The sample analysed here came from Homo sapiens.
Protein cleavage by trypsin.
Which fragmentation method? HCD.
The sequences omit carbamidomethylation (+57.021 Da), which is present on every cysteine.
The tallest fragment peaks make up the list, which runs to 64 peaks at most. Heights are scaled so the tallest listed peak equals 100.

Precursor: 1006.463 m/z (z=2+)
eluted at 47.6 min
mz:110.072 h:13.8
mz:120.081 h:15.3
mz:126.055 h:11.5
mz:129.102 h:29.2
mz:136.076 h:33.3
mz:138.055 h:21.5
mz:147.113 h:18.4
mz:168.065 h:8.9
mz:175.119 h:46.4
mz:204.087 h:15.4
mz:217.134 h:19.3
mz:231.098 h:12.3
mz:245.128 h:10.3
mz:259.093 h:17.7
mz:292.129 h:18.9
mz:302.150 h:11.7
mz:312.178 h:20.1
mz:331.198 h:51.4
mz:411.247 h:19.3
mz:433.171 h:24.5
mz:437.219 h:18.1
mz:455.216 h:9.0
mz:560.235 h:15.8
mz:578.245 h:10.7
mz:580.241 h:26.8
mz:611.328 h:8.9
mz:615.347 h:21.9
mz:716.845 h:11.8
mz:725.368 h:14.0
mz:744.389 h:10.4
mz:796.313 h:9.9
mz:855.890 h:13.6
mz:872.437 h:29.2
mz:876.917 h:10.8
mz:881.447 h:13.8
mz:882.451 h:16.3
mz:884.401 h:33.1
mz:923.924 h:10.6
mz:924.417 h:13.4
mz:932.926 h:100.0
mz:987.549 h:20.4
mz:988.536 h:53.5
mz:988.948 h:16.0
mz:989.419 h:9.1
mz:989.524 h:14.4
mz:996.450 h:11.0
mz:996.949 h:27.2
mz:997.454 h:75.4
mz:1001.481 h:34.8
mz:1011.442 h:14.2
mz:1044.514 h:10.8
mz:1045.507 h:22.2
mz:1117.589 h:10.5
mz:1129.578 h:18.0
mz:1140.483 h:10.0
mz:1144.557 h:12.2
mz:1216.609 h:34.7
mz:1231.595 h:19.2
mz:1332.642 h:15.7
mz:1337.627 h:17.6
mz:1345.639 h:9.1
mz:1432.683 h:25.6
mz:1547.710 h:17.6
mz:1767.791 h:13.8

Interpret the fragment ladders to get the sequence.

The neutral mass calculated from the precursor m/z 1006.463 and charge 2+ is 2010.911 Da.

y-ion ladder, read starting at the C-terminus, from H2O plus a proton (19.018):
y1 175.119: +156.101 = R
y2 312.178: +137.059 = H
y3 411.247: +99.069 = V
y5 611.328: +200.081 = a gap that fits A + E (order open)
y6 725.368: +114.040 = N
y7 872.437: +147.069 = F
y8 1001.481: +129.044 = E
y9 1129.578: +128.097 = K
y10 1216.609: +87.031 = S
y11 1345.639: +129.030 = E
y12 1432.683: +87.044 = S
y13 1547.710: +115.027 = D
y15 1767.791: +220.081 = a gap that fits G + Y (order open)
Step from the final y ion to the whole peptide (MH+): 244.13 = a gap that fits F + P, or L/I + M (order open)

b ions: N-terminus first, starting mass one proton (1.007):
b2 245.128: +244.121 = a gap that fits F + P, or L/I + M (order open)
b3 302.150: +57.022 = G
b5 580.241: +278.091 = a gap that fits D + Y, or F + M, or M + M(+15.99) (order open)
b7 796.313: +216.072 = a gap that fits D + T, or E + S (order open)
b9 1011.442: +215.129 = a gap that fits K + S (order open)
b10 1140.483: +129.041 = E

Across the two ladders, b 302.150 to the complement of y 1547.710: 163.07 = Y

Partial sequence: <244.121>GYDSESKEFN<200.081>VHR.

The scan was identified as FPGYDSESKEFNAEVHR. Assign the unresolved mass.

244.121 = FP (calculated 244.121)
200.081 = AE (calculated 200.080)
Its calculated mass is 2010.907 Da, and the precursor gives 2010.911.

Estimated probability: 99%
Fragment annotation: 110.072 [imm(H)]; 120.081 [imm(F)]; 136.076 [imm(Y)]; 175.119 [y1]; 217.134 [a2]; 245.128 [b2]; 302.150 [b3]; 312.178 [y2]; 411.247 [y3]; 433.171 [PGYD internal]; 580.241 [b5]; 611.328 [y5]; 716.845 [y12^2+]; 725.368 [y6]; 796.313 [b7]; 855.890 [y14^2+]; 872.437 [y7]; 884.401 [y15^2+]; 923.924 [y16-18^2+]; 924.417 [y16-17^2+]; 932.926 [y16^2+]; 997.454 [precursor-18^2+]; 1001.481 [y8]; 1011.442 [b9]; 1129.578 [y9]; 1140.483 [b10]; 1216.609 [y10]; 1345.639 [y11]; 1432.683 [y12]; 1547.710 [y13]; 1767.791 [y15]